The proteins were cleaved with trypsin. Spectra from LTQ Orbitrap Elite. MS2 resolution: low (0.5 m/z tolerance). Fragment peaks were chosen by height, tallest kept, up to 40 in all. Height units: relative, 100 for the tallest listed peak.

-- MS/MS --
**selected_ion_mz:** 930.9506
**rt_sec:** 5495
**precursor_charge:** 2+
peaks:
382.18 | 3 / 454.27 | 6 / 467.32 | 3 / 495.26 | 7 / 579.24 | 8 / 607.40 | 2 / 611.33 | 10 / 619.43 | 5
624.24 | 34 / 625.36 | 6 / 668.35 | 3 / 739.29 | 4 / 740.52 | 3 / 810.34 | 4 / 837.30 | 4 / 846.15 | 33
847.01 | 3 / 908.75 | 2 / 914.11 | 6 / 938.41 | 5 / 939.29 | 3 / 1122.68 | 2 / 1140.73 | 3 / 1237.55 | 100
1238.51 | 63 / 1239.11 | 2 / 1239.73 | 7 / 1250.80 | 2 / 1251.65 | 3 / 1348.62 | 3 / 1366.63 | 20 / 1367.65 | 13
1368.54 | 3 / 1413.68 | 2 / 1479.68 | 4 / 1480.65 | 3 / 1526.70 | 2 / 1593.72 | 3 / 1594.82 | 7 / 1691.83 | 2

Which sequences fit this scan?
[+57.0215]-LPNIEPSDQAQYLC[+57.0215]R
ID confidence: 0.85
Other candidates: anything else - 0.15

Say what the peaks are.
b3 = 382.18, a4 = 467.32, b4 = 495.26, b5-NH3 = 607.40, y4 = 611.33, y10++ = 619.43, b5 = 624.24, b5 isotope = 625.36, y5 = 739.29, y6 = 810.34, y14++ = 846.15, y7 = 938.41, y7 isotope = 939.29, y10 = 1237.55, y10 isotope = 1238.51, y11-H2O = 1348.62, y11 = 1366.63, y11 isotope = 1367.65, b12 = 1413.68, y12 = 1479.68, y12 isotope = 1480.65, b13 = 1526.70, y13 = 1593.72

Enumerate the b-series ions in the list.
b3, b4, b5, b12 and b13.

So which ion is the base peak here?
Ion y10 is the peak at m/z 1237.55: the last 10 residues (PSDQAQYLCR), charge 1+.

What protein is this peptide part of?
Basement membrane-specific heparan sulfate proteoglycan core protein (HSPG2, A0A8C0RAX9), residues 1859 to 1873 (other genes whose proteins hold it: 1).

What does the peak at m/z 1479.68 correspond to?
Peak at m/z 1479.68, assigned y12: the last 12 residues (IEPSDQAQYLCR), charge 1+.